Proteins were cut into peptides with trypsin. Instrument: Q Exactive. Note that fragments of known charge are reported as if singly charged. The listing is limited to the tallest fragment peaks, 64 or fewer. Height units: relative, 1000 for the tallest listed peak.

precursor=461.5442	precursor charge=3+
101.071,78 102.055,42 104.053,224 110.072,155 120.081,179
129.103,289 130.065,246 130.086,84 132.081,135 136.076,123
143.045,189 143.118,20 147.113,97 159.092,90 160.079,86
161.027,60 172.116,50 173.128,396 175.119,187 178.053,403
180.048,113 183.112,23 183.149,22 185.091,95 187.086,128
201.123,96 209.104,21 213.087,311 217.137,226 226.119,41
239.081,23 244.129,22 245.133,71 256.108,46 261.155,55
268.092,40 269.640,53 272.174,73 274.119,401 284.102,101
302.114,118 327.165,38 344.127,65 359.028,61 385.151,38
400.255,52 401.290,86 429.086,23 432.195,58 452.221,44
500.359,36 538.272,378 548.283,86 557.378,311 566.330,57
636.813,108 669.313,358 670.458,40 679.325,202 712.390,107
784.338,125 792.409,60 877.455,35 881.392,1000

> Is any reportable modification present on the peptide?
No.

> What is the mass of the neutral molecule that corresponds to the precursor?
By the relation M = (m/z − 1.00728) × 3, M is 1381.611 Da.

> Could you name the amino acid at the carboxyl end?
Arginine [R].

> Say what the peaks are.
m/z 175.119: y1 +R
m/z 538.272: y4 +PHE
m/z 269.640: y4++
m/z 669.313: y5 +M
m/z 784.338: y6 +D
m/z 881.392: y7 +P
m/z 302.114: b2 +DW
m/z 432.195: y7-H2O++
m/z 284.102: b2-H2O
m/z 385.151: b3-H2O
m/z 274.119: a2
m/z 344.127: internal-PDM
m/z 102.055: imm(E)
m/z 104.053: imm(M)
m/z 110.072: imm(H)
m/z 159.092: imm(W)

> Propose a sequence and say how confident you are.
DWTVPDMPHER [very high]

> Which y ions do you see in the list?
y1, y4, y5, y6 and y7.